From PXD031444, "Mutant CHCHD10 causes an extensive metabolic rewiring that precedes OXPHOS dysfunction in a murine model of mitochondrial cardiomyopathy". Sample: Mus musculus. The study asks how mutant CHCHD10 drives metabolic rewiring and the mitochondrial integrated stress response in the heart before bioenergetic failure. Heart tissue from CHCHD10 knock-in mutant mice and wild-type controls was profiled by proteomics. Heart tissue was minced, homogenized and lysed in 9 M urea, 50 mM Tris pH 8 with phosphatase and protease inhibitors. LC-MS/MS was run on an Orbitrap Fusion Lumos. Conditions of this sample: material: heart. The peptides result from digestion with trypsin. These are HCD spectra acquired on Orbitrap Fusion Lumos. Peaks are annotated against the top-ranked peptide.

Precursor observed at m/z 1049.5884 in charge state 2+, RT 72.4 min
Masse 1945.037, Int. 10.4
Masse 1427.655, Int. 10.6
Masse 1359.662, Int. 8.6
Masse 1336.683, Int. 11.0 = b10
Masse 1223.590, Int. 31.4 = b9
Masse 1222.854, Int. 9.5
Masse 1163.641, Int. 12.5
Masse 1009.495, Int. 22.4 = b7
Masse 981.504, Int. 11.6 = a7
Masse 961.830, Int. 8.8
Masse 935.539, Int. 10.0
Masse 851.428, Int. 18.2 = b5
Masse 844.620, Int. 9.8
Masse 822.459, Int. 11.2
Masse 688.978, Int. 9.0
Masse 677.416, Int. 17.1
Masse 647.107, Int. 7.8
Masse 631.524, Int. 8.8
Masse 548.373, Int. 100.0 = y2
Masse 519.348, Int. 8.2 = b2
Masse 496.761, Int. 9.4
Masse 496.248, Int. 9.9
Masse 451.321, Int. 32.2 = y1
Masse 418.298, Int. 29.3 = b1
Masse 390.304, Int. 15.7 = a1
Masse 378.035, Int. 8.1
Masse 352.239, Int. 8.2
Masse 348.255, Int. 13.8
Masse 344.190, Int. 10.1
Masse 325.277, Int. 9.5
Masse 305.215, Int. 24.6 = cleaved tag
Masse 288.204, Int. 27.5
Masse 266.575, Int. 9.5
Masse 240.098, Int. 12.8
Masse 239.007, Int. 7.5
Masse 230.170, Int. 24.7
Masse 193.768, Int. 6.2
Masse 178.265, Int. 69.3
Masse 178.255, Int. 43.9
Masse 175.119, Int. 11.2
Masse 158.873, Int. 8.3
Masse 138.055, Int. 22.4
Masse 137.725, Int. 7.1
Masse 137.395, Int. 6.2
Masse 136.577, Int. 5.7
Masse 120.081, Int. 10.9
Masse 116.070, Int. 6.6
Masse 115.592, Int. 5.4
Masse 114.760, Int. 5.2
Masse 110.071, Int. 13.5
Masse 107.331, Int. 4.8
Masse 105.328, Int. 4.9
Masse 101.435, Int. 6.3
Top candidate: (+304.21)-ITGC(+57.02)DSAVDLTLPK(+304.21)
ID confidence: confident, 99%
Modified residues: a TMTpro tag on the N-terminus, carbamidomethylation on C4 and a TMTpro tag on K14; Mass error: -0.7 ppm; Explained intensity: 37%; Bonds covered: 8 of 13; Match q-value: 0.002; Species: Mus musculus; Neutral mass: 2097.162 Da; Residues the ladder does not order: G3-D5, S6-A7, V8-D9, T11-L12